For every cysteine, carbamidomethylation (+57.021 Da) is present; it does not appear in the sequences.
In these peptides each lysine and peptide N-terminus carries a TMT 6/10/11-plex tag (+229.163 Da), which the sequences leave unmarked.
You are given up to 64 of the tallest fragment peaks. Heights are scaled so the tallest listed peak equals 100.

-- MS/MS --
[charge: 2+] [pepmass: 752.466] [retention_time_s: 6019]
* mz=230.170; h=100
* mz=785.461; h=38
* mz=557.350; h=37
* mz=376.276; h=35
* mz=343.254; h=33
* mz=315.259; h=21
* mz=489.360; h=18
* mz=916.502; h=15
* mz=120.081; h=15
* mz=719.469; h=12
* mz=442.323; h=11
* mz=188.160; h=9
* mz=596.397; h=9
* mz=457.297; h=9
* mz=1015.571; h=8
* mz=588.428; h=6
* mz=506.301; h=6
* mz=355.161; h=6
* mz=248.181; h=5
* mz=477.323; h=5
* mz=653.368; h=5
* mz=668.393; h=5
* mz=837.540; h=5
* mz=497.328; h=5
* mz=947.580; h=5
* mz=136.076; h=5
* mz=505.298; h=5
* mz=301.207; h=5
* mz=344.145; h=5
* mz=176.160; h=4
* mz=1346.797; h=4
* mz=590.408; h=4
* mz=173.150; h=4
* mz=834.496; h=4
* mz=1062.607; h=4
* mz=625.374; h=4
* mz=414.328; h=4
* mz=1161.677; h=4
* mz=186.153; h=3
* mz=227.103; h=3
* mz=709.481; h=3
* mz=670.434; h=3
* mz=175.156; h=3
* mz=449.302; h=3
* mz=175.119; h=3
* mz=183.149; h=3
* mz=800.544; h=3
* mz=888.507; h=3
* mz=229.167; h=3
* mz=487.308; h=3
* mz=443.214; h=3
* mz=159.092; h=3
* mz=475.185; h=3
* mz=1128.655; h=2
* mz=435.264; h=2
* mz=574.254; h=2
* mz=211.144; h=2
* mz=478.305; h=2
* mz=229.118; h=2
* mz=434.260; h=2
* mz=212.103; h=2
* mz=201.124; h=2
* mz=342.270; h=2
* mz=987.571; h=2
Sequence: LVDLDMVLK
Estimated confidence: confident, 99%
Modifications: only the fixed ones | Backbone bonds with an ion: 8 of 8 | Source protein: Aldehyde dehydrogenase, mitochondrial (Aldh2, P47738) | Location: 138-146 | Specificity: one end was not made by the enzyme | Order taken from the database: none
Identified fragments:
376.276 y1
489.360 y2
588.428 y3
719.469 y4
834.496 y5
947.580 y6
1062.607 y7
1161.677 y8
343.254 b1
442.323 b2
557.350 b3
670.434 b4
785.461 b5
916.502 b6
1015.571 b7
1128.655 b8
315.259 a1
414.328 a2
888.507 a6
987.571 a7
201.124 DL-28 internal
229.118 DL internal
344.145 DLD internal
443.214 VDLD internal
475.185 DLDM internal
230.170 intact tag

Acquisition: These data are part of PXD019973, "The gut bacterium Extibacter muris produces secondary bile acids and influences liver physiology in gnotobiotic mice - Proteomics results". Biological source: Mus musculus. The sample: material: liver. Protease used: trypsin. Measured on Q Exactive HF.